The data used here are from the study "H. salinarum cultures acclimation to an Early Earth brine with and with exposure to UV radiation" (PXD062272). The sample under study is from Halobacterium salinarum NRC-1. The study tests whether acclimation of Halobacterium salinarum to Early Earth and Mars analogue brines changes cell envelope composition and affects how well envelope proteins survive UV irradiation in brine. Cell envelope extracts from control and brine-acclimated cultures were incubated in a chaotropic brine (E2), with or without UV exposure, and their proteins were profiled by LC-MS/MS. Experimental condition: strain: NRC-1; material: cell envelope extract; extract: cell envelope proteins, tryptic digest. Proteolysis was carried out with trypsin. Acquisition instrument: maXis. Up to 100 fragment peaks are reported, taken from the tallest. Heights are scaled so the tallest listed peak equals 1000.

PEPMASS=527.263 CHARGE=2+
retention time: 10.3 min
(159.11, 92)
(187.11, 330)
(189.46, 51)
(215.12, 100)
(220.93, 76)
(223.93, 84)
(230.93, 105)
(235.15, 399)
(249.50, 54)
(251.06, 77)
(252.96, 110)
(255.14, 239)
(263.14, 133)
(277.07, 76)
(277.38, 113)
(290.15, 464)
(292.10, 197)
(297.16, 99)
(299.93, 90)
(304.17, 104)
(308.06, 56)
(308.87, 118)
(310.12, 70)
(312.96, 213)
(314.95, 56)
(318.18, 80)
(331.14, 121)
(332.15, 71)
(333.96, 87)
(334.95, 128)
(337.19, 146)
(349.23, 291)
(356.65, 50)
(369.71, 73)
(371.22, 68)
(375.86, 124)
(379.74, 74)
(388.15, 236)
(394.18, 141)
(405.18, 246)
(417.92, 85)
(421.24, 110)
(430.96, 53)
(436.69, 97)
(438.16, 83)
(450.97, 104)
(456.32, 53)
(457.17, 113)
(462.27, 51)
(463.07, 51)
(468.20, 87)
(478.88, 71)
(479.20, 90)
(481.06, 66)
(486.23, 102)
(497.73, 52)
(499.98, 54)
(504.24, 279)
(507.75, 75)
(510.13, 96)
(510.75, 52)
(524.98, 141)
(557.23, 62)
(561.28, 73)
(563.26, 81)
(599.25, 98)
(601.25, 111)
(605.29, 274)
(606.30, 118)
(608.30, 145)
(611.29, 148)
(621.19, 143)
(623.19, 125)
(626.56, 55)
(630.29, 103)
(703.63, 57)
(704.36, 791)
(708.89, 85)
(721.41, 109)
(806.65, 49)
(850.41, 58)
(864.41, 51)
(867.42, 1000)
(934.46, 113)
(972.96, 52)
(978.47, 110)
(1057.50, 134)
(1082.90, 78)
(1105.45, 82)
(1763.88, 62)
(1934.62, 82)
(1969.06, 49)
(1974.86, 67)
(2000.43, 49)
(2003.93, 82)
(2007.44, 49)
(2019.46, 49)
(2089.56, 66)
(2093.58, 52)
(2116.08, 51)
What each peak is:
| m/z | ion |
|---|---|
| 159.11 | a2+ |
| 187.11 | b2+ |
| 290.15 | y2+ |
| 332.15 | b3-H2O+ |
| 388.15 | y3-NH3+ |
| 405.18 | y3+ |
| 486.23 | y4-H2O+ |
| 504.24 | y4+ |
| 605.29 | y5+ |
| 704.36 | y6+ |
| 867.42 | y7+ |
Peptide: SVYVTVDDR (firm, 99%)
PTMs: none; Chemical formula: C45H72N12O17; Intensity explained: 31%; Bonds covered: 6 of 8; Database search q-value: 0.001; Protein: CARDB domain-containing protein (VNG_0001H, Q9HT04); Position in protein: 137-145